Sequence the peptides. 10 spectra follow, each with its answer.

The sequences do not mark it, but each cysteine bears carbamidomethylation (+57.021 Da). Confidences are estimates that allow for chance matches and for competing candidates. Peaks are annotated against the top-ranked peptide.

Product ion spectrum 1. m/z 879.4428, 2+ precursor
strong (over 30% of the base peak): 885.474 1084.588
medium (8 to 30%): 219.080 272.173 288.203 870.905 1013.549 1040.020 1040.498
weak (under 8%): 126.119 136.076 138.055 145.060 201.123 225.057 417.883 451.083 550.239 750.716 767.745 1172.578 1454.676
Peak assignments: y8 = 885.474; y10 = 1084.588; y2 = 288.203; b2 = 219.080; y9 = 1013.549
First choice: AM[+15.9949]LDQVAQPASQVDLR
Confidence: 0.90

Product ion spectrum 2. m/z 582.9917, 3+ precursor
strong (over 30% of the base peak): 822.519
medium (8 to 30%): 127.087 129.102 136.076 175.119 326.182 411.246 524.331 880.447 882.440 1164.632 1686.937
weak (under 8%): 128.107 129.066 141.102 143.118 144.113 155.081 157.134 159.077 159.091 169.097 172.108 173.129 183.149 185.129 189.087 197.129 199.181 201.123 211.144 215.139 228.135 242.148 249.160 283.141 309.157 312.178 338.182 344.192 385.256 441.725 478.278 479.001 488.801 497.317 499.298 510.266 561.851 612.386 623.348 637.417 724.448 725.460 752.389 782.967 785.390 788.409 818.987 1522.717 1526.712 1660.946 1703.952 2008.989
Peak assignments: y1 = 175.119; y3 = 411.246; b2 = 211.144; a2 = 183.149; b6 = 623.348
First choice: IPGVQQNAATAALTHVR
Confidence: 0.90

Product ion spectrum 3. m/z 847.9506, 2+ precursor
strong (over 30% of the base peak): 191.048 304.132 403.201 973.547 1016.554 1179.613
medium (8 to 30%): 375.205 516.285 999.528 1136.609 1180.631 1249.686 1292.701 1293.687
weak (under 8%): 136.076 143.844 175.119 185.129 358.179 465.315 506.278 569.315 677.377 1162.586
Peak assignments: b4 = 403.201; y8 = 1016.554; b3 = 304.132; y9 = 1179.613; a4 = 375.205; b5 = 516.285; y10 = 1292.701; y8-NH3 = 999.528; Y immonium = 136.076; y9-NH3 = 1162.586
First choice: GM[+15.9949]VVIYPRYQPDLK
Confidence: 0.90

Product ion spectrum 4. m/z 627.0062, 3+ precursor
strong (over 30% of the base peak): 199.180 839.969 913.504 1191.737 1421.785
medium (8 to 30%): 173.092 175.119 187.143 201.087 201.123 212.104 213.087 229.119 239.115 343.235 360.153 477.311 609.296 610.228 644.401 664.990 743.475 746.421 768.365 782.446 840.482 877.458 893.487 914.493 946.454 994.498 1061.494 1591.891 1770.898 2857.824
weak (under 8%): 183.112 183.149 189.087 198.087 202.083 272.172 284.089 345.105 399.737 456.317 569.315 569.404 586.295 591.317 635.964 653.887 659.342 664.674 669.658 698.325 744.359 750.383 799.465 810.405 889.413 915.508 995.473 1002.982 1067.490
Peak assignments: y11 = 1191.737; y13 = 1421.785; y16 2+ = 839.969; b2 = 201.087; a2 = 173.092; y15 = 1591.891; y1 = 175.119; y2 = 272.172; y12 2+ = 653.887
First choice: AESGIDDPLLAGAQLRPR
Confidence: 0.90

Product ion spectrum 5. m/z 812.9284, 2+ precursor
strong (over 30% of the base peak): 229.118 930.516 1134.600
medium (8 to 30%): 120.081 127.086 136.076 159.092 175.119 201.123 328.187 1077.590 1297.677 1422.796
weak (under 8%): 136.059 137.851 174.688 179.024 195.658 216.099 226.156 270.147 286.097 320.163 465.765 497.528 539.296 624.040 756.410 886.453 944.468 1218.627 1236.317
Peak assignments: y8 = 930.516; y10 = 1134.600; b2 = 229.118; y11 = 1297.677; a2 = 201.123; F immonium = 120.081; Y immonium = 136.076; b3 = 328.187; y1 = 175.119; y9 = 1077.590; y8 2+ = 465.765; y9 2+ = 539.296
First choice: DLVYGFPQQFAALR
Confidence: 0.90

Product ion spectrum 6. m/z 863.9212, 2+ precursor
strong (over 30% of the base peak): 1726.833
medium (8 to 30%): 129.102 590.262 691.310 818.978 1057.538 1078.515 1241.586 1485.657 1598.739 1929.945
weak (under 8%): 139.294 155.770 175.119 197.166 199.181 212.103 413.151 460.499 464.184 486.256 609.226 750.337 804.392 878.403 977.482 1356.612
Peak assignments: p = 1726.833; y12 = 1485.657; y13 = 1598.739; y10 = 1241.586; y9 = 1078.515; y7 = 878.403; y1 = 175.119; y6 = 750.337; b8 = 977.482; y11 = 1356.612; b4 = 486.256
First choice: KIEDYTVQESPFDR
Confidence: 0.99

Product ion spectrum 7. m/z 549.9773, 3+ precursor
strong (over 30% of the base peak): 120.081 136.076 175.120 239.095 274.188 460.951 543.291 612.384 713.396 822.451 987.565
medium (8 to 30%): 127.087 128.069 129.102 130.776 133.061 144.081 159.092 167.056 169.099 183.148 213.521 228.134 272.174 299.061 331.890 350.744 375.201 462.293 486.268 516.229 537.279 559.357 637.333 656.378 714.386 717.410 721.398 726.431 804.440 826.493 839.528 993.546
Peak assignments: y5 = 543.291; y2 = 274.188; y7 = 713.396; y1 = 175.120; b8 = 822.451; b8-H2O = 804.440; y4 = 486.268; b7 = 721.398; b5 = 537.279; y6 = 656.378; internal-GLG = 228.134
First choice: SALHQALTLGLGPDVR
Confidence: 0.99

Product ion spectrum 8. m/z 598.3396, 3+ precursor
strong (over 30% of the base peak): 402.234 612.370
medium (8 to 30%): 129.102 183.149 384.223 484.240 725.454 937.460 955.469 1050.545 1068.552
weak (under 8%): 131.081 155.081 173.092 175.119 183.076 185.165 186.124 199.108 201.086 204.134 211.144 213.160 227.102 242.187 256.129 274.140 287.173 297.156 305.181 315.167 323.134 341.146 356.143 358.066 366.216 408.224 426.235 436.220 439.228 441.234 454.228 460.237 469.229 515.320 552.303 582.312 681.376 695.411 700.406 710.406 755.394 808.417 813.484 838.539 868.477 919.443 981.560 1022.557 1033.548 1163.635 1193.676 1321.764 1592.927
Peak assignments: y4 = 402.234; y6 = 612.370; b9-H2O = 937.460; b10-H2O = 1050.545; b10 = 1068.552; b9 = 955.469; y4-H2O = 384.223; internal-LP-CO = 183.149; y1-H2O = 129.102; internal-KPEE = 484.240; y7 = 725.454; a2 = 173.092; b9-H2O 2+ = 469.229; y2 = 204.134; y11 = 1193.676; b4-H2O = 341.146; internal-LP = 211.144; b5-H2O = 454.228; b2-H2O = 183.076; b8-H2O = 808.417; y5 = 515.320; y15 = 1592.927; b11-H2O 2+ = 582.312; y3 = 305.181; internal-PEE = 356.143; b2 = 201.086; internal-LK = 242.187; b11-H2O = 1163.635; y12 = 1321.764; internal-PT = 199.108; internal-PE = 227.102; y8 = 838.539; y3-H2O = 287.173; internal-PTG = 256.129; y2-H2O = 186.124
First choice: EAGTLKPEELLPIPTGK
Confidence: 0.99

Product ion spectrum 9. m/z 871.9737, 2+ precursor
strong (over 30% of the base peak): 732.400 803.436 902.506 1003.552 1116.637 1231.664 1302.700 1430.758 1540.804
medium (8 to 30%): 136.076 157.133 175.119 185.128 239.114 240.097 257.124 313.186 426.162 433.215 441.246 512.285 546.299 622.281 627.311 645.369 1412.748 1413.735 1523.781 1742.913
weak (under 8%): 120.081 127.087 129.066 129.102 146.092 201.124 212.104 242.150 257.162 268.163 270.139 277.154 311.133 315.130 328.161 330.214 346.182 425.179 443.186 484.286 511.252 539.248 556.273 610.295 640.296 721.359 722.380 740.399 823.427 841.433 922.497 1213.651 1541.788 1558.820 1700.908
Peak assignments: y10 = 1003.552; y12 = 1231.664; y8 = 803.436; y13 = 1302.700; y9 = 902.506; y14 = 1430.758; y11 = 1116.637; y15-H2O = 1540.804; y7 = 732.400; b3 = 313.186; y5 = 546.299; internal-QQ = 257.124; y4 = 433.215; a2 = 157.133; b2 = 185.128; b5 = 512.285; y6 = 645.369; b6 = 627.311; y14-NH3 = 1413.735; y14-H2O = 1412.748; b4 = 441.246; y1 = 175.119; y3 = 346.182; b8-H2O = 823.427; internal-QQAD = 443.186; y12-H2O = 1213.651; y15 = 1558.820; b7 = 740.399; y15-NH3 = 1541.788; internal-IQ = 242.150; b8 = 841.433; internal-QQA = 328.161; b9-H2O = 922.497; a5 = 484.286; internal-QAD = 315.130; b7-H2O = 722.380; internal-TV = 201.124
First choice: AIQQADLTVASVLSGNR
Confidence: 0.99

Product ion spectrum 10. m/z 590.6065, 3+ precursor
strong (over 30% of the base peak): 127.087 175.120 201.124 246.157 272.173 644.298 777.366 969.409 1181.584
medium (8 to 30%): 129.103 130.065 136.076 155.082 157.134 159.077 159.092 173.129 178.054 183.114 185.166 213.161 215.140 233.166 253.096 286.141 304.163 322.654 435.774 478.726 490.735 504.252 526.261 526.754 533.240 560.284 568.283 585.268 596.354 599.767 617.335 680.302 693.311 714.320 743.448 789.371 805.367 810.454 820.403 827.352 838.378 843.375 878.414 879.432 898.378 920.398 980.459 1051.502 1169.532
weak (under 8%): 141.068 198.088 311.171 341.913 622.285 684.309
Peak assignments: y6 = 644.298; y2 = 246.157; y1 = 175.120; b2 = 201.124; b2-H2O = 183.114; a2 = 173.129; y11 = 1051.502; b8-H2O = 843.375; W immonium = 159.092; y8 = 838.378; y6 2+ = 322.654; y10 2+ = 490.735; y10 = 980.459; y12 2+ = 599.767
First choice: LSANWM[+15.9949]AAAGHPGEDAR
Confidence: 0.99

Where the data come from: The sample analysed here came from Pseudomonas aeruginosa BWHPSA046. Protease: trypsin. Instrument | Q Exactive Plus. The software merged each recognised isotope cluster into one peak at charge 1.